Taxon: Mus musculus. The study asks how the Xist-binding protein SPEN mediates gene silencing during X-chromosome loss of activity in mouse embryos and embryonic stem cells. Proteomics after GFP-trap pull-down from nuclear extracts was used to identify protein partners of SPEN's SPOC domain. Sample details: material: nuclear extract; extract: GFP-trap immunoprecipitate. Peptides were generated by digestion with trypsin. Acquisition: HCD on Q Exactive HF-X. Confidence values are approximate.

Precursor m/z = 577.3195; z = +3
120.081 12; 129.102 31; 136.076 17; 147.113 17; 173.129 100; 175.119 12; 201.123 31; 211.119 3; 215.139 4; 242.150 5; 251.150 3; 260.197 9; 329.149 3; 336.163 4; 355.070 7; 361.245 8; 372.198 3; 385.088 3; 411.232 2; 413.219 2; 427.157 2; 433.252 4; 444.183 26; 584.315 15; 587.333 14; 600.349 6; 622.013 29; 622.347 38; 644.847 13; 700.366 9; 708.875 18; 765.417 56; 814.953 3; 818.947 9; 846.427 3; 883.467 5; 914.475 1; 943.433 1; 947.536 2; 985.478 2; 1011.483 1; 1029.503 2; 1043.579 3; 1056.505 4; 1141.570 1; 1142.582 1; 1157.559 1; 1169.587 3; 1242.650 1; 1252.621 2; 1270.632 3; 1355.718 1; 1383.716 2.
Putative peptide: TVLQDERQSQALTLK 0.99
Modifications: none
Chemical formula: C73H128N22O26
Intensity explained: 58%
Bonds covered: 8 of 14
Measured neutral mass: 1728.937 Da
Stretches of unproven order: E6-L12
Annotated peaks:
120.081 12 [?]; 129.102 31 [y1-H2O]; 136.076 17 [?]; 147.113 17 [y1]; 173.129 100 [a2]; 175.119 12 [?]; 201.123 31 [b2]; 211.119 3 [?]; 215.139 4 [int. LT]; 242.150 5 [int. LQ]; 251.150 3 [?]; 260.197 9 [y2]; 329.149 3 [?]; 336.163 4 [?]; 355.070 7 [?]; 361.245 8 [y3]; 372.198 3 [int. RQS]; 385.088 3 [?]; 411.232 2 [?]; 413.219 2 [?]; 427.157 2 [?]; 433.252 4 [?]; 444.183 26 [?]; 584.315 15 [?]; 587.333 14 [y10^2]; 600.349 6 [?]; 622.013 29 [?]; 622.347 38 [?]; 644.847 13 [y11^2]; 700.366 9 [y12-NH3^2]; 708.875 18 [y12^2]; 765.417 56 [y13^2]; 814.953 3 [y14^2]; 818.947 9 [?]; 846.427 3 [?]; 883.467 5 [?]; 914.475 1 [?]; 943.433 1 [?]; 947.536 2 [?]; 985.478 2 [?]; 1011.483 1 [?]; 1029.503 2 [?]; 1043.579 3 [?]; 1056.505 4 [?]; 1141.570 1 [?]; 1142.582 1 [?]; 1157.559 1 [?]; 1169.587 3 [?]; 1242.650 1 [?]; 1252.621 2 [?]; 1270.632 3 [?]; 1355.718 1 [?]; 1383.716 2 [?].